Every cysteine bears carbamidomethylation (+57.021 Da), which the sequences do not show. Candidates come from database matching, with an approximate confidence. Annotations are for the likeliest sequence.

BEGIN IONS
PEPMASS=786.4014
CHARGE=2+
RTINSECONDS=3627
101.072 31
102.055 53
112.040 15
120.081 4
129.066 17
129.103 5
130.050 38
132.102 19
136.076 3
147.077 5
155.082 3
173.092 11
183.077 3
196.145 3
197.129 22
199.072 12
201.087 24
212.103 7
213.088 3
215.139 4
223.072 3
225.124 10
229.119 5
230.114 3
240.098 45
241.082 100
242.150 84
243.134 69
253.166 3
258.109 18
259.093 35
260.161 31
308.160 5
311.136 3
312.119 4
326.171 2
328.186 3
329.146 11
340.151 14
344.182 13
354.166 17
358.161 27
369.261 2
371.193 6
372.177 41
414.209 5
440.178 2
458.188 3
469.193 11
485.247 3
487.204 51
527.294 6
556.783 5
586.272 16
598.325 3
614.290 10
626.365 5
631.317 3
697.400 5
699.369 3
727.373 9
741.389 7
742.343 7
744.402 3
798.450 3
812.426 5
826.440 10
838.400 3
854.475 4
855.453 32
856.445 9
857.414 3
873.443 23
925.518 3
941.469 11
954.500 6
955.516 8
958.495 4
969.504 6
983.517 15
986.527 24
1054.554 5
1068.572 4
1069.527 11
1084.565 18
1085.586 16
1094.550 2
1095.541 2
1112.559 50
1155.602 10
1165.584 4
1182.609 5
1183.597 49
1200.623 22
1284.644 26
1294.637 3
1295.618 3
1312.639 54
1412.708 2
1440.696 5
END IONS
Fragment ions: y1 (132.10); y2 (260.16); y7 (873.44); y8 (986.53); y10 (1200.62); b1 (130.05); b2 (259.09); b3 (372.18); b4 (487.20); b5 (586.27); b7 (855.45); b8 (983.52); b9 (1112.56); b9++ (556.78); b10 (1183.60); b11 (1312.64); b12 (1440.70); y2-H2O (242.15); y2-NH3 (243.13); y3-H2O (371.19); y8-NH3 (969.50); y9-NH3 (1068.57); y10-H2O (1182.61); b2-H2O (241.08); b3-H2O (354.17); b4-H2O (469.19); b9-H2O (1094.55); b9-NH3 (1095.54); b10-H2O (1165.58); b11-H2O (1294.64); b11-NH3 (1295.62); a1 (102.06); a3 (344.18); a8 (955.52); a9 (1084.57); a10 (1155.60); a11 (1284.64); a12 (1412.71); int(EA-CO) (173.09); int(EA-H2O) (183.08); int(EA) (201.09); int(LD) (229.12); int(QE-CO) (230.11); int(QE-H2O) (240.10); int(QE) (258.11); int(QEA-H2O) (311.14); int(LDV) (328.19); int(QEA) (329.15); int(ELD-H2O) (340.15); int(ELD) (358.16); int(VLR) (369.26); int(RQE) (414.21); int(QEAE) (458.19); int(RQEA) (485.25); int(LRQE) (527.29); immonium Q (101.07)
Putative IDs:
  [+42.0106]-SELDVLRQEAEQL, probability 99%
Chemical formula: C66H110N18O26 | Explained intensity: 81% | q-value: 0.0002 | Precursor neutral mass: 1570.788 Da

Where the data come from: The biological material was derived from Macrostomum lignano. Conditions of this sample: strain: DV1; material: tail tissue; extract: deglycosylated. Proteolysis was carried out with Lys-N. The mass spectrometer used was Q Exactive, with HCD as the fragmentation method.